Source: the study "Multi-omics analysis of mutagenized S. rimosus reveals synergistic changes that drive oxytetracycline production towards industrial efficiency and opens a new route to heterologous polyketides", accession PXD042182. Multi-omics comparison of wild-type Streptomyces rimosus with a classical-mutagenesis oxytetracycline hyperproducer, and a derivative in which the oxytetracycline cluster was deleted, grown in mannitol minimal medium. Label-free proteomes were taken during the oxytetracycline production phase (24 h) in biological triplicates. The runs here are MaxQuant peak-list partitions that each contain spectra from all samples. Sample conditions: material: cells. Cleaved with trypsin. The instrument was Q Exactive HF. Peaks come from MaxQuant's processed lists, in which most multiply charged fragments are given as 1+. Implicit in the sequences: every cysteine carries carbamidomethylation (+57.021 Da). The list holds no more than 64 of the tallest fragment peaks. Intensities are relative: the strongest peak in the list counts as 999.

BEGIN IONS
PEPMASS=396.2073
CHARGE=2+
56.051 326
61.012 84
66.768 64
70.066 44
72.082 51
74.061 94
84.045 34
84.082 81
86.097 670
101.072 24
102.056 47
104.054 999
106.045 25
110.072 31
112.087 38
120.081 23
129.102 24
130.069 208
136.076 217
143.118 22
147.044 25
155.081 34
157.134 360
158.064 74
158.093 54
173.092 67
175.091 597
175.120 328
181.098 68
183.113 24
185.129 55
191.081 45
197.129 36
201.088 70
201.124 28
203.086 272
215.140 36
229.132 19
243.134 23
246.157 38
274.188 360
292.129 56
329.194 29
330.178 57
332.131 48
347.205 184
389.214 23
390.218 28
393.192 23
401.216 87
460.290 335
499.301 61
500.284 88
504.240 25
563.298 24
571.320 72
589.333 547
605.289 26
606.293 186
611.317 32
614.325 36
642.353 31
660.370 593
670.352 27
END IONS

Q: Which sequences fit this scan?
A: MAELTAR
Assignment confidence: almost certain, 99%
Not ruled out: -

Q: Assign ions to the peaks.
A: immonium T (74.061) | immonium E-H2O (84.045) | immonium L/I (86.097) | immonium E (102.056) | immonium M (104.054) | immonium R-NH3 (112.087) | internal TA-H2O (155.081) | y1-NH3 (158.093) | internal TA (173.092) | a2 (175.091) | y1 (175.120) | internal LT-H2O (197.129) | internal AE (201.088) | b2 (203.086) | internal LT (215.140) | y2-NH3 (229.132) | internal EL (243.134) | y2 (246.157) | y3-H2O (329.194) | y3-NH3 (330.178) | b3 (332.131) | y3 (347.205) | y4 (460.290) | y5-H2O (571.320) | y5 (589.333) | y6-H2O (642.353) | y6 (660.370)

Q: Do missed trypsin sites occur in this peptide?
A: No.

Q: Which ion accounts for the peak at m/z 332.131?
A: m/z 332.131 = b3; the first 3 residues (MAE), charge 1+.

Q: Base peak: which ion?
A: For m/z 104.054, the assignment is immonium M: the immonium ion of methionine.

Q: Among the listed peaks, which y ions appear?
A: y1, y2, y3, y4, y5 and y6.